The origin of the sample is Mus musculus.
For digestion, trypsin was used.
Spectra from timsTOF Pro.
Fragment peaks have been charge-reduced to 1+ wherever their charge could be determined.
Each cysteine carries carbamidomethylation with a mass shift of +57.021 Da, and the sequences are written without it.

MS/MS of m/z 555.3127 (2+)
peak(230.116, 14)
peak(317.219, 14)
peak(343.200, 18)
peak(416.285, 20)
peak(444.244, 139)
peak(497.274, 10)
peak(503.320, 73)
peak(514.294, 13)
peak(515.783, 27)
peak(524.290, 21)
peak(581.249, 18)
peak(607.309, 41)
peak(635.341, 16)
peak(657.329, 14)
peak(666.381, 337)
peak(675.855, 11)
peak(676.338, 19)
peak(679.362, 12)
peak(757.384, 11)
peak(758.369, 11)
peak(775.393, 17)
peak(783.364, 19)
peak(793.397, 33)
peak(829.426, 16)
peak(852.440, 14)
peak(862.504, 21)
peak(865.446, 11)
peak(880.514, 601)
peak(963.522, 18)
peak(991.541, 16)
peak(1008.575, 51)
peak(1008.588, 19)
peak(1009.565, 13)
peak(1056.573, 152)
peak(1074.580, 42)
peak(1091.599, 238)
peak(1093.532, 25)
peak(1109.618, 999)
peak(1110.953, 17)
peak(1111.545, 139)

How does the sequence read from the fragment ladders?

The neutral mass is 1108.611 Da for the 2+ precursor at m/z 555.3127.

Take water plus a proton (19.018) as the start and read the y series from the C-terminus:
y ion 317.219: +298.201 = a stretch that the mass alone does not identify
y ion 416.285: +99.066 = V
y ion 503.320: +87.035 = S
y ion 666.381: +163.061 = Y
y ion 880.514: +214.133 = possibly L/I + T
y ion 1008.575: +128.061 = Q
Going from the last y ion to the whole peptide (MH+): 101.04 = T

Reading the b ions from the N-terminus, with a proton (1.007) as the start:
b2 230.116: +229.109 = possibly Q + T
b ion 444.244: +214.128 = possibly L/I + T
b ion 607.309: +163.065 = Y
b ion 793.397: +186.088 = possibly W, or S + V
b ion 963.522: +170.125 = possibly A + V, or G + L/I
Interval from the last b ion to the full peptide (MH+ less H2O): 128.09 = K

These steps get as far as TQ[214.128 Da]YSV[170.125 Da]K, leaving the gaps open.

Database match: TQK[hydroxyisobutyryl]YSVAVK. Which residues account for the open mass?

K[hydroxyisobutyryl] accounts for the 214.128 gap (calc. 214.132).
AV accounts for the 170.125 gap (calc. 170.106).
Its calculated mass is 1108.613 Da, and the precursor gives 1108.611.

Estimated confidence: 0.90
Peak labels:
- b2, 230.116
- y3, 317.219
- int(QK[hydroxyisobutyryl]), 343.200
- y4, 416.285
- b3, 444.244
- y5, 503.320
- b4, 607.309
- y6, 666.381
- b5-H2O, 676.338
- b6-H2O, 775.393
- b6, 793.397
- y7-H2O, 862.504
- y7, 880.514
- b8, 963.522
- y8-NH3, 991.541
- y8, 1008.575
- prec, 1109.618